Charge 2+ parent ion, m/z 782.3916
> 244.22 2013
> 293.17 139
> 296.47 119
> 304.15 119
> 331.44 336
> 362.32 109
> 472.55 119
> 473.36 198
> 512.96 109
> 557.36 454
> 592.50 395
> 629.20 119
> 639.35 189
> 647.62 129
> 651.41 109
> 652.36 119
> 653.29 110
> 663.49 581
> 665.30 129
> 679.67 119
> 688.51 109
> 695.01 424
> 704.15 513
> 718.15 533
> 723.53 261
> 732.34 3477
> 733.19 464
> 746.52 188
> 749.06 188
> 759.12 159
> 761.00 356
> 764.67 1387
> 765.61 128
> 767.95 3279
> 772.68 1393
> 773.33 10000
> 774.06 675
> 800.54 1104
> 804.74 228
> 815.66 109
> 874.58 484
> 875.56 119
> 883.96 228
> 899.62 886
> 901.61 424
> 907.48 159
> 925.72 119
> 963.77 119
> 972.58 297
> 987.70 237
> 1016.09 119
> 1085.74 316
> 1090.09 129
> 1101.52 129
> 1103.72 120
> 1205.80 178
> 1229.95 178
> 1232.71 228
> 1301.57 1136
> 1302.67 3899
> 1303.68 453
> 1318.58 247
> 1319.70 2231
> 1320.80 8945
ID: EGYESVVHALNDPK(+6)
Certainty: low
Identified fragments:
m/z 592.50: y5
m/z 663.49: y6
m/z 718.15: y13^2
m/z 773.33: prec-H2O^2
m/z 800.54: y7
m/z 899.62: y8
m/z 901.61: b8
m/z 972.58: b9

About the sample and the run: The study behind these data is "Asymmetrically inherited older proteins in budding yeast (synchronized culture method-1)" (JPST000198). The biological material was derived from Saccharomyces cerevisiae. The sample: material: mother cells; treatment: alpha-factor synchronization; time: one cell cycle after G1 release; fraction: fraction 4. Protease for the digest: trypsin. Data acquired on LTQ Orbitrap. Fragment masses are of low resolution, good to about 0.5 m/z.